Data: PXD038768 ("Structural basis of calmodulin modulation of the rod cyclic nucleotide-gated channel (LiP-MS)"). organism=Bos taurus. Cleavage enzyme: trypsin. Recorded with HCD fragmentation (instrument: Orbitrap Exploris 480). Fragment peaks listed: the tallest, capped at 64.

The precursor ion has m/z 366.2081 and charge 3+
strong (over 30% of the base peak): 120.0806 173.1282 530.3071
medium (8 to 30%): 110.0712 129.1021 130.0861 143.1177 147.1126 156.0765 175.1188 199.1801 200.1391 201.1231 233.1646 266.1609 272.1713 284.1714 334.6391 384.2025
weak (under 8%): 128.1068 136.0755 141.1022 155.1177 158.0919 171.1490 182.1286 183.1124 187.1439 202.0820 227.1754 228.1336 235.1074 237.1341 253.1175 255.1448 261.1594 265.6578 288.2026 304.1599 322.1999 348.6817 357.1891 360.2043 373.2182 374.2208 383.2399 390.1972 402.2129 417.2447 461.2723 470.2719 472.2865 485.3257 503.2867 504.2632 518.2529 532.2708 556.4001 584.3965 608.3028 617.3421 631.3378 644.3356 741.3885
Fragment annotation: [(175.1188, "y_1 +R"), (272.1713, "y_2 +P"), (472.2865, "y_4 +SL"), (644.3356, "y_6 +GD"), (741.3885, "y_7 +P"), (228.1336, "b_2 +QV"), (158.0919, "y_1-17"), (255.1448, "y_2-17"), (608.3028, "b_6-17"), (304.1599, "b_6-18^2+"), (200.1391, "a_2"), (360.2043, "precursor-18^3+")]
Rank 1: QVKPGDSLPR (prob. 0.90)
Modified residues: none; Chemical formula: C47H81N15O15; Error: -1.1 ppm; Bonds covered: 6 of 9; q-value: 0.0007; Protein: Alpha-2A adrenergic receptor (ADRA2A, Q28838); Position in protein: 342-351; Taxon: Bos taurus; Specificity: one end was not made by the enzyme